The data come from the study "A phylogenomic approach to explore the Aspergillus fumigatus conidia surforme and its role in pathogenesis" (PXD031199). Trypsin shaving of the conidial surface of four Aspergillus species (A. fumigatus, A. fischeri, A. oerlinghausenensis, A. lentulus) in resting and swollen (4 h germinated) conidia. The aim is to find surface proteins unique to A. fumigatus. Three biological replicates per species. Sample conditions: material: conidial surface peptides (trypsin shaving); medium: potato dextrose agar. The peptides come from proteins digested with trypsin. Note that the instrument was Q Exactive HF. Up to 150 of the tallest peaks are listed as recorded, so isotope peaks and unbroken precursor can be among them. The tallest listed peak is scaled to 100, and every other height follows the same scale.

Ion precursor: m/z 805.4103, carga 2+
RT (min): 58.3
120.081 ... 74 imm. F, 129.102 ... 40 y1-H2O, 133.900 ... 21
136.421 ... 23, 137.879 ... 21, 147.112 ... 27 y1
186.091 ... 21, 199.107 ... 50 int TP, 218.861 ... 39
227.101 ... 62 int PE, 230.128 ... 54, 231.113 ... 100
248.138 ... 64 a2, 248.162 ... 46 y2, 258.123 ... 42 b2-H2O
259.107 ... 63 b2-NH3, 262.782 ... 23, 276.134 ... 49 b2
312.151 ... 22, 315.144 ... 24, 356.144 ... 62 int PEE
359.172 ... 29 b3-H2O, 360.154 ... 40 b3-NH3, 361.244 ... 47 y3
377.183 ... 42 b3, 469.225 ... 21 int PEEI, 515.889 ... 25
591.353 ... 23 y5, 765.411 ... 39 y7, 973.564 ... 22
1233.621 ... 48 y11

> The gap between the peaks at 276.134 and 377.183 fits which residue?
Observed 101.049, residue mass 101.048, matched to threonine (T).

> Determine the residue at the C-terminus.
K, lysine.

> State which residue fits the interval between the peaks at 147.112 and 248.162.
The gap comes to 101.050. The residue that fits is threonine (T), residue mass 101.048.

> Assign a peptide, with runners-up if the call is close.
QFTPEEISSMVLTK [0.99]

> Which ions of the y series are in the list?
y1, y2, y3, y5, y7 and y11.

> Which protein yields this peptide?
Heat shock 70 kDa protein (Aud_010276, A0A8H3RZ04, Aspergillus udagawae), residues 111 to 124; number of other genes with the same peptide: 4.

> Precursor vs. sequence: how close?
The computed m/z is 805.4107; the error is therefore -0.5 ppm.

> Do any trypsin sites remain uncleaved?
Zero.